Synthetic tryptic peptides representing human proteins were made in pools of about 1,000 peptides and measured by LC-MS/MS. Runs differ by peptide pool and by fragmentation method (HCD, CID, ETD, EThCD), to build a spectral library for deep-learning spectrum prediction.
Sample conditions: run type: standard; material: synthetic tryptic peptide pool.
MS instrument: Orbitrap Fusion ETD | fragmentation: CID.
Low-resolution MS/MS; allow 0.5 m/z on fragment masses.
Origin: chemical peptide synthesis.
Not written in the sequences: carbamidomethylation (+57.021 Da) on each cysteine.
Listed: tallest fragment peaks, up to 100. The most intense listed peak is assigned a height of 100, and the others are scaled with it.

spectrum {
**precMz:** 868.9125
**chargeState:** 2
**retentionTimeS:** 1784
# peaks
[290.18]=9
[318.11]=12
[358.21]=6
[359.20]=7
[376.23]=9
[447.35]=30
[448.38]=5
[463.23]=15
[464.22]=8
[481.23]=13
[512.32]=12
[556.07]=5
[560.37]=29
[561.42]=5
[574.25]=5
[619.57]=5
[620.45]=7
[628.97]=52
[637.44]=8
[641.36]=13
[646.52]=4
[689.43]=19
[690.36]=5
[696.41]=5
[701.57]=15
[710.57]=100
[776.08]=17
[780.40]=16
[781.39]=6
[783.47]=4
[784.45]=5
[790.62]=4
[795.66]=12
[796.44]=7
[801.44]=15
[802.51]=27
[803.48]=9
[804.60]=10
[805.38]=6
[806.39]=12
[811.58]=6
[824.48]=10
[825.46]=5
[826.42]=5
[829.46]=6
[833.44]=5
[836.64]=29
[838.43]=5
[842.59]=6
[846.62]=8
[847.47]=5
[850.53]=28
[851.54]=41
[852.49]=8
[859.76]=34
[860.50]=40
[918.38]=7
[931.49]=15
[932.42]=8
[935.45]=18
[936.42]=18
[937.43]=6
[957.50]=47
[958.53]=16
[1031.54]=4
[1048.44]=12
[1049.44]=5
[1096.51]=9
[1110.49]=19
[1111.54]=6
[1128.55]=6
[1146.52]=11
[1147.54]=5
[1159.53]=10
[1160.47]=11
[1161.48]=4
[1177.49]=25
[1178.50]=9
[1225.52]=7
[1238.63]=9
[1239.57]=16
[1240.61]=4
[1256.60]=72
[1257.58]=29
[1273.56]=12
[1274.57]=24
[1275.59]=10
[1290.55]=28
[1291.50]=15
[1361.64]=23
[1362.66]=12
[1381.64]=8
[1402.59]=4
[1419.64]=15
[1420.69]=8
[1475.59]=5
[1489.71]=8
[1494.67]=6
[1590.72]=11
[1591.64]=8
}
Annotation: {"a2": 290.18, "b2": 318.11, "y3-H2O": 358.21, "y3-NH3": 359.20, "y3": 376.23, "y4": 463.23, "b3": 481.23, "b4-H2O": 560.37, "b4-H2O 13C": 561.42, "y5-NH3": 574.25, "y11++": 628.97, "y12++": 710.57, "y13++": 776.08, "b6": 780.40, "b6 13C": 781.39, "y7-H2O": 783.47, "y7-NH3": 784.45, "y7": 801.44, "p-H2O++": 859.76, "b7-H2O": 918.38, "b7": 936.42, "b7 13C": 937.43, "y8": 957.50, "y8 13C": 958.53, "b9-H2O": 1128.55, "b9": 1146.52, "b9 13C": 1147.54, "y10": 1159.53, "y11-H2O": 1238.63, "y11-NH3": 1239.57, "y11-NH3 13C": 1240.61, "y11": 1256.60, "b10": 1274.57, "b10 13C": 1275.59, "b11": 1361.64, "b11 13C": 1362.66, "y12-NH3": 1402.59, "y12": 1419.64, "y12 13C": 1420.69, "b12": 1475.59, "b13": 1590.72, "b13 13C": 1591.64}
Rank 1: WMYPSDRPLQSNDK
Confidence: 90%
PTMs: none | Molecular formula: C76H113N21O24S | Theoretical neutral mass: 1735.7988 Da | Error: +6.7 ppm | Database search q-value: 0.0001 | Measured neutral mass: 1735.810 Da | Residues the ladder does not order: S5-D6, P8-L9